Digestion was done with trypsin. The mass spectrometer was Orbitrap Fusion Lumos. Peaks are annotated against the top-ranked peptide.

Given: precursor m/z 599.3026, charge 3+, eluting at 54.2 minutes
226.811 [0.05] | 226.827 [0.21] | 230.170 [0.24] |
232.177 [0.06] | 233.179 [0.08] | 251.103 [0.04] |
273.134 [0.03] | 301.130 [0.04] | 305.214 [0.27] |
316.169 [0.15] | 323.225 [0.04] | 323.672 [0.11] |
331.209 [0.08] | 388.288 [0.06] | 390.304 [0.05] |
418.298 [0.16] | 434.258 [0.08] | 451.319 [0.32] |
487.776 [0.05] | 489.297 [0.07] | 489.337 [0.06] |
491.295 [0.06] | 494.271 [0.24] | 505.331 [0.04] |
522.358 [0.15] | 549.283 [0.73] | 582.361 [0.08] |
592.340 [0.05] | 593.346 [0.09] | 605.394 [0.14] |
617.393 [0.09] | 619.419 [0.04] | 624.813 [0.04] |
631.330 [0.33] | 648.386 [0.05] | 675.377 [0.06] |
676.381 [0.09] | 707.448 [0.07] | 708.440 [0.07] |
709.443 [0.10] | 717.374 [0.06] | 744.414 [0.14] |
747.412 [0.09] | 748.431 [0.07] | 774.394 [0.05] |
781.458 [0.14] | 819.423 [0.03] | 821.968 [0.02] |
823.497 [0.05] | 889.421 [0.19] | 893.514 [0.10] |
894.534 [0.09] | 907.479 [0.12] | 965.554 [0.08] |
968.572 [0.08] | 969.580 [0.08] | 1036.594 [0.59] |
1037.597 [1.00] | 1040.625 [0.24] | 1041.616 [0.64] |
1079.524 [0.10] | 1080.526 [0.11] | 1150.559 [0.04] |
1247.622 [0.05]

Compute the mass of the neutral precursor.
Evaluating 3 × (m/z − 1.00728) gives 1794.886 Da.

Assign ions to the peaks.
305.214 [tag ion], 316.169 [y5(2+)], 331.209 [y3], 434.258 [b1], 494.271 [y4], 549.283 [b2], 631.330 [y5], 717.374 [b4], 744.414 [y6], 774.394 [b5], 889.421 [b6], 907.479 [y7], 1079.524 [y9], 1080.526 [y9 M+1], 1150.559 [y10], 1247.622 [y11]

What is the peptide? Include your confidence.
[TMTpro]-EDPAGN[Deamidated]YIHYGVR
Conf.: 99%

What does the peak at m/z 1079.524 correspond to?
The ion observed at m/z 1079.524 is y9. It represents the last 9 residues (GNYIHYGVR), charge 1+.